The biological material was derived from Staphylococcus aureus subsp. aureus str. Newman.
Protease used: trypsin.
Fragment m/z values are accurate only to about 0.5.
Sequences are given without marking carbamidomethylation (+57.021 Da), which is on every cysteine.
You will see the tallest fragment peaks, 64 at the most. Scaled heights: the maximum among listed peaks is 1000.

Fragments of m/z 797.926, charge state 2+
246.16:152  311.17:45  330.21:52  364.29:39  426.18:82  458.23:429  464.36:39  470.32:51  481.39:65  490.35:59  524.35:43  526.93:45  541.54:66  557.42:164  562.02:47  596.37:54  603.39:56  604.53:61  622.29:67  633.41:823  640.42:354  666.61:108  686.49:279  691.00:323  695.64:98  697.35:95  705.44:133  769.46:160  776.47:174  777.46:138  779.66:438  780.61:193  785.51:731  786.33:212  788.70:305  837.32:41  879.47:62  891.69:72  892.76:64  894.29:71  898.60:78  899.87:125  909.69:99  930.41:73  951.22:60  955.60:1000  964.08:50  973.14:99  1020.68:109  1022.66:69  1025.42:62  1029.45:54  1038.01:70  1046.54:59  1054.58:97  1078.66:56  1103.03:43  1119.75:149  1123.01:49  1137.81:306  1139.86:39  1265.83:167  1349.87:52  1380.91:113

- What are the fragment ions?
  246.16 is y2 +AR, 458.23 is y4 +PD, 557.42 is y5 +V, 686.49 is y6 +E, 785.51 is y7 +V, 898.60 is y8 +I, 955.60 is y9 +G, 1054.58 is y10 +V, 1265.83 is y12 +PN, 633.41 is y12²⁺, 1380.91 is y13 +D, 691.00 is y13²⁺, 330.21 is b3 +TID, 640.42 is b6 +PNV, 697.35 is b7 +G, 909.69 is b9 +IV, 1137.81 is b11 +EV, 1349.87 is b13 +PD, 524.35 is b5-NH3, 622.29 is b6-H2O, 891.69 is b9-H2O, 1020.68 is b10-H2O, 1119.75 is b11-H2O, 788.70 is precursor-H2O²⁺, 786.33 is y7 13C

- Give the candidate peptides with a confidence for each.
  TIDPNVGIVEVPDAR [high]

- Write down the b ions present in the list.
  b3, b6, b7, b9, b11 and b13.

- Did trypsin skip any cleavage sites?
  Missed cleavages: none.

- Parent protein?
  Ribosome-binding ATPase YchF (ychF, A0A0H3K6X1), residues 36 to 50.

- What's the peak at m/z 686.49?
  That peak, m/z 686.49, is y6: the last 6 residues (EVPDAR), charge 1+.